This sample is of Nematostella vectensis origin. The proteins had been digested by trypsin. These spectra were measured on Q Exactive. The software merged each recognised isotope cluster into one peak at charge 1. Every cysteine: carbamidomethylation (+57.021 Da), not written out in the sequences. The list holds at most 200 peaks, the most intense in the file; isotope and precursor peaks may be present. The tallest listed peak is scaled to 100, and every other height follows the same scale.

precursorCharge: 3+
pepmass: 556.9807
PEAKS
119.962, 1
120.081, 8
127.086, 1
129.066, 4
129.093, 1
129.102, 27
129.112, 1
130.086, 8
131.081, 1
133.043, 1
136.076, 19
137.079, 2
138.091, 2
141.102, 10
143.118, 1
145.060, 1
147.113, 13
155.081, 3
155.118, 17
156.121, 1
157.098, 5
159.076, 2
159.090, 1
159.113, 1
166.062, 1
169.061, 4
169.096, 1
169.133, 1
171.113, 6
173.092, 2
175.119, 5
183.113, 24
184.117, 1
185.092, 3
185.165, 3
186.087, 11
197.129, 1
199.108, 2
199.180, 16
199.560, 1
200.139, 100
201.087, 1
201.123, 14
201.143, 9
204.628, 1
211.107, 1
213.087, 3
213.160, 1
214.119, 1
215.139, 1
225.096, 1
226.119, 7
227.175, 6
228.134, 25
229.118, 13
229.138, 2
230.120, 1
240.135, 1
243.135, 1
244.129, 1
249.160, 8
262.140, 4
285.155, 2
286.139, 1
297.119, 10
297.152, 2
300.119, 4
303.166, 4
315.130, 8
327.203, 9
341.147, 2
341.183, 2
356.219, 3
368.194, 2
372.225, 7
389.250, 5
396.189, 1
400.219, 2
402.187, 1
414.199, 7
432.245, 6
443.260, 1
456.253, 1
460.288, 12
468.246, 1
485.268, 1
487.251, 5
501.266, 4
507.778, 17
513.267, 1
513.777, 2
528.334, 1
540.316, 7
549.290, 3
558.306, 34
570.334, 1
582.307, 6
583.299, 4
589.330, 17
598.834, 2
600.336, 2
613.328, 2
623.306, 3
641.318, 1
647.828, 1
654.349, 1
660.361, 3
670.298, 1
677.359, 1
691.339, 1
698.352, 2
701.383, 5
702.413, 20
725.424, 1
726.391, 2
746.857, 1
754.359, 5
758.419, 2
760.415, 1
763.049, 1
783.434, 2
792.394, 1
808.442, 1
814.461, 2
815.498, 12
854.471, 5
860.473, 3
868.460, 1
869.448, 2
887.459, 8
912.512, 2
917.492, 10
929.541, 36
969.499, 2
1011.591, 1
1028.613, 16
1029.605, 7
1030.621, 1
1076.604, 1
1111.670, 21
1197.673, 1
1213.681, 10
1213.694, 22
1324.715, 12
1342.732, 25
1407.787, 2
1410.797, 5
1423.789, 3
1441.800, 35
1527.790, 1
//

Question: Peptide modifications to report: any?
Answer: No, none.

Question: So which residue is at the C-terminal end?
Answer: Lysine [K].

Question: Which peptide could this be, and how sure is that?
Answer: NIVEGQVNLLEANKK (confidence 99%)

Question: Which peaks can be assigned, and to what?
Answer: y1 147.113; y3 389.250; y4 460.288; y5 589.330; y6 702.413; y7 815.498; y8 929.541; y9 1028.613; y11 1213.694; y12 1342.732; y13 1441.800; b2 228.134; b3 327.203; b5 513.267; y1-H2O 129.102; y1-NH3 130.086; y3-NH3 372.225; y4-NH3 443.260; y8-NH3 912.512; y9-NH3 1011.591; y11-NH3++ 598.834; y12-H2O 1324.715; y13-H2O 1423.789; b2-NH3 211.107; a2 200.139; int. EA-CO 173.092; int. IV-CO 185.165; int. GQ 186.087; int. LL-CO 199.180; int. EA 201.087; int. VE-CO 201.123; int. IV 213.160; int. VN 214.119; int. LE-CO 215.139; int. LL 227.175; int. VE 229.118; int. LE 243.135; int. GQV 285.155; int. VEG 286.139; int. EGQ-H2O 297.119; int. EGQ 315.130; int. LLE 356.219; int. VEGQ 414.199; a2 isotope 201.143; b2 isotope 229.138; int. VE isotope 230.120

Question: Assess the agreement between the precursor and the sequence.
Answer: Taking 556.9808 as the calculated m/z, the error equals -0.2 ppm.

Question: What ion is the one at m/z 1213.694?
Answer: m/z 1213.694 is assigned as y11, that is, the last 11 residues (GQVNLLEANKK), charge 1+.